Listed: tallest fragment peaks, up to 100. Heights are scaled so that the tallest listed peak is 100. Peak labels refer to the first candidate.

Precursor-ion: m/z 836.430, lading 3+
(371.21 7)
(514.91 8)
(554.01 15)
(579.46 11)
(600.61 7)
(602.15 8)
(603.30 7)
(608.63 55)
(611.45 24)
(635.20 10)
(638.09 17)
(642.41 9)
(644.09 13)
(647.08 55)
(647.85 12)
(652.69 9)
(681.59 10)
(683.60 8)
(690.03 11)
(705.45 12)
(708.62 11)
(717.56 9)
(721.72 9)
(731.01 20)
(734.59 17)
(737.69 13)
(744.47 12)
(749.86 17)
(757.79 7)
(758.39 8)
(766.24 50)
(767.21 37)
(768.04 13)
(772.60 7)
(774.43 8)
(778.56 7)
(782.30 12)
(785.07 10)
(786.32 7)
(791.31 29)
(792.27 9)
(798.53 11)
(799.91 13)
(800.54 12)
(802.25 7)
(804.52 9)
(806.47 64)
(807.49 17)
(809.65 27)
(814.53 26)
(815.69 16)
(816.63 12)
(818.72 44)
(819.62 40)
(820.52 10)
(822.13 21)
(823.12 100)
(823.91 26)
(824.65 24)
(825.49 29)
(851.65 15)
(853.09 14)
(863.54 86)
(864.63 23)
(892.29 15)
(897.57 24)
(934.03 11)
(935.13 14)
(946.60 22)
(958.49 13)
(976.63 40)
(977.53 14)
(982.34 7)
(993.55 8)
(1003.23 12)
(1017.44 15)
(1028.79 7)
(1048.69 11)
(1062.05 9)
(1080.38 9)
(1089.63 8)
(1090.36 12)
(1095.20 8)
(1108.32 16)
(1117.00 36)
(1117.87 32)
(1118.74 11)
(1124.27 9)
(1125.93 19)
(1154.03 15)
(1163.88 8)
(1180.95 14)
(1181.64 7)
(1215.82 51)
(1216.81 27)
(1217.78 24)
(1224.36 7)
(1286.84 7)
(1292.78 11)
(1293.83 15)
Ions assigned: 806.47 = y7; 863.54 = y8; 976.63 = y9; 1215.82 = y12; 608.63 = y12²⁺; 1286.84 = y13; 644.09 = y13²⁺; 934.03 = y18²⁺; 1117.00 = y21²⁺; 554.01 = b9²⁺; 611.45 = b10²⁺; 1292.78 = b11; 647.08 = b11²⁺; 731.01 = b13²⁺; 766.24 = b14²⁺; 823.12 = b15²⁺; 851.65 = b16²⁺; 1180.95 = y22²⁺ or b22²⁺; 807.49 = y7 iso1; 864.63 = y8 iso1; 977.53 = y9 iso1; 1216.81 = y12 iso1
Plausible peptides:
- M[Oxidation]KHEVIHTNDAPAALGPYSQAIK: high, 98%
Mods: oxidation on M1
Chemical formula: C110H175N31O34S
Theoretical neutral mass: 2506.2638 Da
Share of listed intensity explained: 41%
Taxon: Clostridioides difficile
Order taken from the database: M1-K2, H3-V5, I6-N9, P12-A13, P17-K23

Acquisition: The origin of the sample is Clostridioides difficile 050-P50-2011. Experimental condition: material: cells (cytoplasmic proteome); genotype: wild type; treatment: low iron; dose: 0.2 µM iron; time: exponential growth phase; medium: Clostridium difficile minimal medium (CDMM). Proteolysis was carried out with trypsin. Instrument = LTQ Orbitrap Elite; fragmentation = CID. Fragments were measured at unit resolution, so match them within 0.5 m/z.